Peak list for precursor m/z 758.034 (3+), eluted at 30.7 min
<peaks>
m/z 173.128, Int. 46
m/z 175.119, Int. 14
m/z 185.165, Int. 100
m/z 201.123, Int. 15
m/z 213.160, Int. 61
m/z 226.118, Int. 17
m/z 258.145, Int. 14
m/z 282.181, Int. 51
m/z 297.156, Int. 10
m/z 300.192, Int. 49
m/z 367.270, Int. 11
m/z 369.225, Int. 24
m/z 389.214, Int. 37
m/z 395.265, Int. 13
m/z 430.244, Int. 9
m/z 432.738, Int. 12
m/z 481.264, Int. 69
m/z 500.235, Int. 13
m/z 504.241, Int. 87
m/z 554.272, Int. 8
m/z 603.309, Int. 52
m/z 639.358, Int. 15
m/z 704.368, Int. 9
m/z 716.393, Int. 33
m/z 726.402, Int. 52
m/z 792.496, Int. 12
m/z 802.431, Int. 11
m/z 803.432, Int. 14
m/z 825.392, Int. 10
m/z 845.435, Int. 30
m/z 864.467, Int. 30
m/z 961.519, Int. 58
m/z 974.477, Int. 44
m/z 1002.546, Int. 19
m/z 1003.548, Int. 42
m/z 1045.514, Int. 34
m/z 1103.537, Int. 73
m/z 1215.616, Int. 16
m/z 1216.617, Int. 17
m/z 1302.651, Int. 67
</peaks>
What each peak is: 175.12 = y1 | 369.23 = y3 | 432.74 = y8 2+ | 481.26 = y9 2+ | 639.36 = y6 | 825.39 = b9 | 864.47 = y8 | 961.52 = y9
Candidate: AAAPQ(deam)AWAGPMEEPPQAQAPPR, likely or AAAPQAWAGPMEEPPQAQAPPR at M+1, unlikely
Precursor neutral mass: 2271.080 Da

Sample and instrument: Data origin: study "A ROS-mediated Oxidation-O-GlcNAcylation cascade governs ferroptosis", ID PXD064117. Species sampled: Homo sapiens. Protein cleavage by trypsin. Instrument: Orbitrap Fusion Lumos; fragmentation: HCD.